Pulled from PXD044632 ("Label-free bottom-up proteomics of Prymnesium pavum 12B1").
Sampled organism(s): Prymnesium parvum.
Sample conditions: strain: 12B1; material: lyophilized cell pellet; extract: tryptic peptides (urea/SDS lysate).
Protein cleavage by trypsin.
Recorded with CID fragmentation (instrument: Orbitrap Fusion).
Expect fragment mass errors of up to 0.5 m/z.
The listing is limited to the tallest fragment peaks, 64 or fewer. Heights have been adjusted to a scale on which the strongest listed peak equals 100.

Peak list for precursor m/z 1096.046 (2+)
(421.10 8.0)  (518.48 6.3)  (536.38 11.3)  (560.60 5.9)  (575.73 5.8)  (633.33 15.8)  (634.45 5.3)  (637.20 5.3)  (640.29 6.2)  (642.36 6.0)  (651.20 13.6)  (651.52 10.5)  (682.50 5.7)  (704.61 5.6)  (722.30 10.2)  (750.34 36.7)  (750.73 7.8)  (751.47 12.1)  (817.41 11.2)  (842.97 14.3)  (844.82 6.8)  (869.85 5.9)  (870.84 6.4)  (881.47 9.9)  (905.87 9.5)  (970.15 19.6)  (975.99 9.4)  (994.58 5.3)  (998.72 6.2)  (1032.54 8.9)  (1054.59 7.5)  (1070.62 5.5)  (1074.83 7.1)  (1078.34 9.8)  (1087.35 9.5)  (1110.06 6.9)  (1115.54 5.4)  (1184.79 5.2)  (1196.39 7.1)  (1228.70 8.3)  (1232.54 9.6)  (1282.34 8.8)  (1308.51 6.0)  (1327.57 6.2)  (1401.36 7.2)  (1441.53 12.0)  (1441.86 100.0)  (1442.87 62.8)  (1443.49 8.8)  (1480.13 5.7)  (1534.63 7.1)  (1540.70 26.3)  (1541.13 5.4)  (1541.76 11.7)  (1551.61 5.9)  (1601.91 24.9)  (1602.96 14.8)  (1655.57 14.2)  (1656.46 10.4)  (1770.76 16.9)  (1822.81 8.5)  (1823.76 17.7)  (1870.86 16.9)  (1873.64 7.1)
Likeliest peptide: HALVDDVPSSTQATELSAPPR 0.90
Theoretical neutral mass: 2190.0917 Da
Intensity explained: 48%
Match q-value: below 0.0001
Order not shown by the fragments: H1-V4, P8-E15, L16-A18, P19-R21
Ions assigned:
421.10	b4
536.38	b5
633.33	b6-H2O
634.45	b6-H2O 13C
640.29	y6
651.20	b6
722.30	a7
750.34	b7
1232.54	b12-H2O
1327.57	y13-NH3
1441.86	y14
1442.87	y14 13C
1534.63	b15-NH3
1540.70	y15
1551.61	b15
1655.57	y16
1656.46	y16 13C
1770.76	y17
1822.81	b18